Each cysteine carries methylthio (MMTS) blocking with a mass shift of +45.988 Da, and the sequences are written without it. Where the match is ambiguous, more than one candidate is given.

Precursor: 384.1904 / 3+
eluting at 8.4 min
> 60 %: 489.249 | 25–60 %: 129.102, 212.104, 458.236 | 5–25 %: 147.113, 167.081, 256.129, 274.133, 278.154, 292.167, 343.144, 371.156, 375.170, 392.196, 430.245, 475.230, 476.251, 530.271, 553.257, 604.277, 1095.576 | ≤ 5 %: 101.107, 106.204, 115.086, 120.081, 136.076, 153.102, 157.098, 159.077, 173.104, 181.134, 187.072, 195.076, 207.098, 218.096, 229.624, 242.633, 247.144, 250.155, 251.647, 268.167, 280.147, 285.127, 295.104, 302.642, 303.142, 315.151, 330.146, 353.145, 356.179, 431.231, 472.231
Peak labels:
* 147.113 = y1
* 278.154 = y2
* 392.196 = y3
* 489.249 = y4
* 604.277 = y5
* 302.642 = y5(2+)
* 292.167 = b2
* 476.251 = b4
* 129.102 = y1-18
* 375.170 = y3-17
* 458.236 = b4-18
* 229.624 = b4-18(2+)
* 101.107 = a1
* 159.077 = internal SA
* 187.072 = internal AD
* 212.104 = internal PN
* 256.129 = internal PSA
* 343.144 = internal PNM
* 371.156 = internal PSAD
* 136.076 = imm(Y)
Peptide: KYPSADPNMK
How sure: 0.99
Formula: C50H79N13O16S
Theoretical neutral mass: 1149.5488 Da
Precursor mass error: +0.5 ppm
Explained intensity: 76%
Observed mass: 1149.549 Da
Stretches of unproven order: K1-Y2, P3-S4

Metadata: Sample species: Acipenser baerii. Proteins were proteolysed with trypsin. Measurements were performed with Orbitrap Exploris 480 as the instrument.